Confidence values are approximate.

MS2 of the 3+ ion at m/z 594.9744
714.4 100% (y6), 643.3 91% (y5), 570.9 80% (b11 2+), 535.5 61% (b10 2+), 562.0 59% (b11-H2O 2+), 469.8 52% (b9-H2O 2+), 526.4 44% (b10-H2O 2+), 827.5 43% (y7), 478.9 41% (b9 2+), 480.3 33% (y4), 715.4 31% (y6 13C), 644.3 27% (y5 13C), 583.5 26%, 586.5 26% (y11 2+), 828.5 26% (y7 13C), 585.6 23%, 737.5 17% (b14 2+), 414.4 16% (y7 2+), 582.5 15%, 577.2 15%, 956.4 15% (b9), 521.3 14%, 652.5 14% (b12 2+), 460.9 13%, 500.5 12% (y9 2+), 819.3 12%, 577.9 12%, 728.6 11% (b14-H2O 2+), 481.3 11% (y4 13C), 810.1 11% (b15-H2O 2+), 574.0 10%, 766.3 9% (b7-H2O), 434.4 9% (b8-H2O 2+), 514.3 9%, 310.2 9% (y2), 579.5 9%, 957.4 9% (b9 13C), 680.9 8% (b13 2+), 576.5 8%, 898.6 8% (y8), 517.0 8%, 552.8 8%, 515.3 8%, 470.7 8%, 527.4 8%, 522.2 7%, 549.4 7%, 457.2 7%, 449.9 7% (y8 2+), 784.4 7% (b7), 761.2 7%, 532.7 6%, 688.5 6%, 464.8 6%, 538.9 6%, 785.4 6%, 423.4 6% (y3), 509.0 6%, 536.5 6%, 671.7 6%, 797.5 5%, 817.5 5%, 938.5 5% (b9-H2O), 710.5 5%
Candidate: LMHETTATALAYGIYK
ID confidence: confident, 99%
Modifications: none
Formula: C81H127N19O24S
Calculated mass: 1781.9022 Da
Precursor mass error: -0.5 ppm
Matched intensity: 75%
Backbone bonds with an ion: 9 of 15

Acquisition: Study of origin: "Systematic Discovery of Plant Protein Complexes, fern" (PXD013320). The sample was taken from Ceratopteris richardii. Sample conditions: run type: fraction series; material: frond extract; extract: native extract, size exclusion chromatography. Protease for the digest: trypsin. Which instrument? Orbitrap Fusion. Expect fragment mass errors of up to 0.5 m/z.